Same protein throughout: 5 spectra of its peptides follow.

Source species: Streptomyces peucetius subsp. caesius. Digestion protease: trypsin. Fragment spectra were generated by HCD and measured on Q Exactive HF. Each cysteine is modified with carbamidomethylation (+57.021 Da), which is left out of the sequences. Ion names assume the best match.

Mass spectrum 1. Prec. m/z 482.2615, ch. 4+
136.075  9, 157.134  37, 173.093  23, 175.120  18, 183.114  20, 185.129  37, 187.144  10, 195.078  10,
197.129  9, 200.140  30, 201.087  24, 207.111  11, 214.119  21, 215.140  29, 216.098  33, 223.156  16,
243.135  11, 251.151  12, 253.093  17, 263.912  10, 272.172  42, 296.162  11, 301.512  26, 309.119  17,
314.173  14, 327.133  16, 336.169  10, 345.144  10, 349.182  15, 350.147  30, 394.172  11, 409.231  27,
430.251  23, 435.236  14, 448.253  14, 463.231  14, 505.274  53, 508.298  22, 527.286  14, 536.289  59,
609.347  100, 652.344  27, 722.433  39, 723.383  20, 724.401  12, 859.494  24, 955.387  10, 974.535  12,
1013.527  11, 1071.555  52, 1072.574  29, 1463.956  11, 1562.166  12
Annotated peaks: {"y1 +R": 175.120, "y2 +P": 272.172, "y3 +H": 409.231, "y4 +V": 508.298, "y5 +T": 609.347, "y6 +I": 722.433, "y7 +H": 859.494, "y7^2+": 430.251, "y8 +D": 974.535, "y9 +P": 1071.555, "y9^2+": 536.289, "b2 +IA": 185.129, "b3 +E": 314.173, "y9-18^2+": 527.286, "b3-18": 296.162, "a2": 157.134, "AE-28 internal": 173.093, "IT-28 internal": 187.144, "IT-18 internal": 197.129, "AE internal": 201.087, "VN internal": 214.119, "IT internal": 215.140, "SQ internal": 216.098, "HI-28 internal": 223.156, "HI internal": 251.151, "DH internal": 253.093, "ESQ-18 internal": 327.133, "ESQ internal": 345.144, "PDH internal": 350.147, "TVHP internal": 435.236, "IPDH internal": 463.231}
Proposed peptides:
  IAESQVNIPDHITVHPR, 0.99

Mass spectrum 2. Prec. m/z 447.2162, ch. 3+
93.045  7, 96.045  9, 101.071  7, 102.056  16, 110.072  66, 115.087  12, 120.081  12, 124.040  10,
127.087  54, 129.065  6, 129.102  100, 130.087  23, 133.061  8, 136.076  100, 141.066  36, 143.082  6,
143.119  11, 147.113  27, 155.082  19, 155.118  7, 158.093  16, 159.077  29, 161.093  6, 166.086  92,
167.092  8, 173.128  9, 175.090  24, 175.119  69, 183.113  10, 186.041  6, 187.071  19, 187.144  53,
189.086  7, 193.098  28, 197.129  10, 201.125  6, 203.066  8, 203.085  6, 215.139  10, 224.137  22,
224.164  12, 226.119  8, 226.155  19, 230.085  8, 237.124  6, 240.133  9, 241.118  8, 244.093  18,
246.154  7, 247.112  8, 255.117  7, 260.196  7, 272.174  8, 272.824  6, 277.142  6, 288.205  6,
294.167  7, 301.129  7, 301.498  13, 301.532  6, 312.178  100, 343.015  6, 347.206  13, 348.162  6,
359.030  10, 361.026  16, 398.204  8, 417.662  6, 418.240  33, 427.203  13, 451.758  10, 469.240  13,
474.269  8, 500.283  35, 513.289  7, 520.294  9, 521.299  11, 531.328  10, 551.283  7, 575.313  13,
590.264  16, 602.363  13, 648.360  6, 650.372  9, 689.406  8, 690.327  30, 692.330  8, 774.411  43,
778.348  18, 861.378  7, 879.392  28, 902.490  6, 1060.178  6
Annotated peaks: {"y1 +R": 175.119, "y2 +H": 312.178, "y3 +D": 427.203, "y4 +Y": 590.264, "y6 +ST": 778.348, "y7 +T": 879.392, "b2 +VM(ox)": 247.112, "b3 +T": 348.162, "y1-17": 158.093, "y2-18": 294.167, "y7-18": 861.378, "b2-64": 183.113, "imm(H)": 110.072, "imm(Y)": 136.076}
Proposed peptides:
  VM(ox)TLTSTYDHR, 0.99
Apparently also in the isolation window: GEGVPKGDALATAR, charge 3, m/z 447.91; its peaks: b2 187.071, b3 244.093, y2 246.154, y3 347.206, y4 418.240, y5 531.328, y6 602.363, y8 774.411

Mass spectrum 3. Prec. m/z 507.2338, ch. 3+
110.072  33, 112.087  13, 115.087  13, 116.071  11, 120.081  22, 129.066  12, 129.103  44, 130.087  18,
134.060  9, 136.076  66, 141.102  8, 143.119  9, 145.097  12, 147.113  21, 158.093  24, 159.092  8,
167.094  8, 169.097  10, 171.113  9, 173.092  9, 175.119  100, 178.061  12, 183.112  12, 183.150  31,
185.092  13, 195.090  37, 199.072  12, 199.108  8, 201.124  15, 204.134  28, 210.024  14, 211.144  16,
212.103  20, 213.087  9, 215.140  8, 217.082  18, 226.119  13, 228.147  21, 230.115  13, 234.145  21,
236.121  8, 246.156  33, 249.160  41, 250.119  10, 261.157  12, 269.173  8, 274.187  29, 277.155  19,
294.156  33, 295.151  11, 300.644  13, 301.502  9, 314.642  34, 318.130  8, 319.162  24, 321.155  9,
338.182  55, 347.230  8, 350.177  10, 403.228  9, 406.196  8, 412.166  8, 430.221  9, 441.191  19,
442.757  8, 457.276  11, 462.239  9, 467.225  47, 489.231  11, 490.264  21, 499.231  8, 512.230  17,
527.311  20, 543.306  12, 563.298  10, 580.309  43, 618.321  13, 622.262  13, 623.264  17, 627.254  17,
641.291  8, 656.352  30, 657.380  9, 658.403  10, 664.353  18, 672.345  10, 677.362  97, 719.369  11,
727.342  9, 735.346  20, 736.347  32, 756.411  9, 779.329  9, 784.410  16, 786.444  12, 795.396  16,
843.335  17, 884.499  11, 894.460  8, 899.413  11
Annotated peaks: {"y1 +R": 175.119, "y2 +Y": 338.182, "y3 +E": 467.225, "y4 +L": 580.309, "y5 +P": 677.362, "b2 +GH": 195.090, "b3 +V": 294.156, "b4 +M(ox)": 441.191, "b5 +A": 512.230, "b6 +D": 627.254, "b8 +TD": 843.335, "y1-17": 158.093, "y2-17": 321.155, "b8-64": 779.329, "a2": 167.094, "LEY internal": 406.196, "imm(H)": 110.072, "imm(R-17)": 112.087, "imm(Y)": 136.076}
Proposed peptides:
  GHVM(ox)ADTDPLEYR, 0.99

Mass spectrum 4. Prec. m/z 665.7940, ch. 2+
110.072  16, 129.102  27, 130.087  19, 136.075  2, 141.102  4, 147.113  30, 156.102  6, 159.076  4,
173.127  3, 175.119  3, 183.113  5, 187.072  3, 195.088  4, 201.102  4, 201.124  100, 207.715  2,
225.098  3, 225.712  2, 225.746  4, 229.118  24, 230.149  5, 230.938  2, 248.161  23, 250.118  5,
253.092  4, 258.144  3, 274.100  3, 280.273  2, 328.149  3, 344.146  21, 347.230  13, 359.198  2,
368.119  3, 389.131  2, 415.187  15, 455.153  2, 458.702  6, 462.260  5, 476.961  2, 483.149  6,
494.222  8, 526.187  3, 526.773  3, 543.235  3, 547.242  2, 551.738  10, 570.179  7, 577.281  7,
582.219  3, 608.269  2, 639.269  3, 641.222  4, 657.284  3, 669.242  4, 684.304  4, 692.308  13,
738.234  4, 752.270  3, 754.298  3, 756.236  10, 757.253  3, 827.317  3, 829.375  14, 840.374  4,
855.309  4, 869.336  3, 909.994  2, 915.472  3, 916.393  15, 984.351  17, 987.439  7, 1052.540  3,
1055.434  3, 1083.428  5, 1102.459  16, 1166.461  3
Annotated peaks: {"y1 +K": 147.113, "y2 +T": 248.161, "y3 +V": 347.230, "y4 +D": 462.260, "y5 +D": 577.281, "y6 +D": 692.308, "y7 +H": 829.375, "y8 +S": 916.393, "y8^2+": 458.702, "y9 +A": 987.439, "y9^2+": 494.222, "y10 +D": 1102.459, "y10^2+": 551.738, "y11^2+ +I": 608.269, "b2 +DI": 229.118, "b3 +D": 344.146, "b4 +A": 415.187, "b6 +SH": 639.269, "b7 +D": 754.298, "b8 +D": 869.336, "b9 +D": 984.351, "b10 +V": 1083.428, "y1-18": 129.102, "y1-17": 130.087, "y2-18": 230.149, "b11-18": 1166.461, "a2": 201.124, "a10": 1055.434, "precursor-17^2+": 657.284, "AS internal": 159.076, "DA internal": 187.072, "SH internal": 225.098, "HD internal": 253.092, "HDD internal": 368.119, "SHDD internal": 455.153, "HDDD internal": 483.149, "imm(H)": 110.072}
Proposed peptides:
  DIDASHDDDVTK, 0.99

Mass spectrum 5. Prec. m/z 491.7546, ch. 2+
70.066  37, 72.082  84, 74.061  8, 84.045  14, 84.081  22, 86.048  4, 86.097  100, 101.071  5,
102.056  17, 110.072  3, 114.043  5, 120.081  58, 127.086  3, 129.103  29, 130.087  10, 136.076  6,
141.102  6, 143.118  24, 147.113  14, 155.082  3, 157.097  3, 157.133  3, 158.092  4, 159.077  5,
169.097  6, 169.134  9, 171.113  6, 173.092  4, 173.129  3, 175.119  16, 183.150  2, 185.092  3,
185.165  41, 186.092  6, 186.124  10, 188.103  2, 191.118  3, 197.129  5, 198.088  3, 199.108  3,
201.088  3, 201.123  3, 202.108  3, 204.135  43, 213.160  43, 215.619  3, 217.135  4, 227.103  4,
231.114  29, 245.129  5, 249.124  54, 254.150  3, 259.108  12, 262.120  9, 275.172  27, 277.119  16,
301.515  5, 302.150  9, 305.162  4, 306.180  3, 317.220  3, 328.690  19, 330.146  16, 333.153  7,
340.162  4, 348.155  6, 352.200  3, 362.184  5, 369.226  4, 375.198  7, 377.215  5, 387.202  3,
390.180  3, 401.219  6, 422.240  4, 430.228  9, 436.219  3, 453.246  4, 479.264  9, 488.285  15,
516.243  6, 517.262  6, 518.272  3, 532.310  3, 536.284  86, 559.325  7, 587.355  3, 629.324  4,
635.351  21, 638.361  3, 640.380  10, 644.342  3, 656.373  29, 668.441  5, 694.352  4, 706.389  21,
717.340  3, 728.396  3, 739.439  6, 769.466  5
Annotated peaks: {"y1 +K": 147.113, "y2 +G": 204.135, "y3 +A": 275.172, "y4 +F": 422.240, "y5 +G": 479.264, "y6 +G": 536.284, "y7 +V": 635.351, "y8 +A": 706.389, "b2 +EF": 277.119, "b3 +A": 348.155, "y1-18": 129.103, "y1-17": 130.087, "y2-18": 186.124, "b2-18": 259.108, "b3-18": 330.146, "a1": 102.056, "a2": 249.124, "AV-28 internal": 143.118, "VG internal": 157.097, "AV internal": 171.113, "GGF internal": 262.120, "imm(V)": 72.082, "imm(E-18)": 84.045, "imm(K-17)": 84.081, "imm(F)": 120.081}
Proposed peptides:
  EFAVGGFAGK, 0.99
Apparently also in the isolation window: TREELEEVLAER, charge 3, m/z 491.92; its peaks: y1 175.119, y3 375.198, y4 488.285, b4 516.243, y5 587.355, b5 629.324

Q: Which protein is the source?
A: Multifunctional oxoglutarate decarboxylase/oxoglutarate dehydrogenase thiamine pyrophosphate-binding subunit/dihydrolipoyllysine-residue succinyltransferase subunit (OGH68_24680, A0ABY6IBF5).

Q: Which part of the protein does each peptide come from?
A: VMTLTSTYDHR (347-357), DIDASHDDDVTK (401-412), GHVMADTDPLEYR (427-439), EFAVGGFAGK (461-470), IAESQVNIPDHITVHPR (880-896).

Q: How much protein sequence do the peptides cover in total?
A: 63/1261 residues (5%).